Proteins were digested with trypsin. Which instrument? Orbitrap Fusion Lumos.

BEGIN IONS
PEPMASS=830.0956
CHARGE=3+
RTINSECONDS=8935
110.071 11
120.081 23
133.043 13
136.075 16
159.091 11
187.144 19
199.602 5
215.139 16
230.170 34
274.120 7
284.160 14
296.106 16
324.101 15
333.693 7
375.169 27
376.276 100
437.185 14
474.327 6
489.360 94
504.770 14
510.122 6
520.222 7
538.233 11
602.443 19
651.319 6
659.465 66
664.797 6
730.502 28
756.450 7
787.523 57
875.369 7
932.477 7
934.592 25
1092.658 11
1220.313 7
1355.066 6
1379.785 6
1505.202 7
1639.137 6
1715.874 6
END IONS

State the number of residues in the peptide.
The peptide is 21 residues long.

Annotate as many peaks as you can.
y1 376.276 | y2 489.360 | y3 602.443 | y4 659.465 | y5 730.502 | y6 787.523 | y7 934.592 | y9 1092.658 | b2 215.139 | b3 375.169 | b4 538.233 | b5 651.319 | b4-H2O 520.222 | a2 187.144 | int LC(+57.02) 274.120 | int C(+57.02)Y-CO 296.106 | int C(+57.02)Y 324.101 | int LC(+57.02)Y 437.185 | imm. F 120.081 | imm. C(cam) 133.043 | imm. Y 136.075 | imm. W 159.091 | intact tag 230.170

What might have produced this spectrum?
#1 TLC(+57.02)YITGWGDTQGTFGAGLLK(+229.16), probability 0.99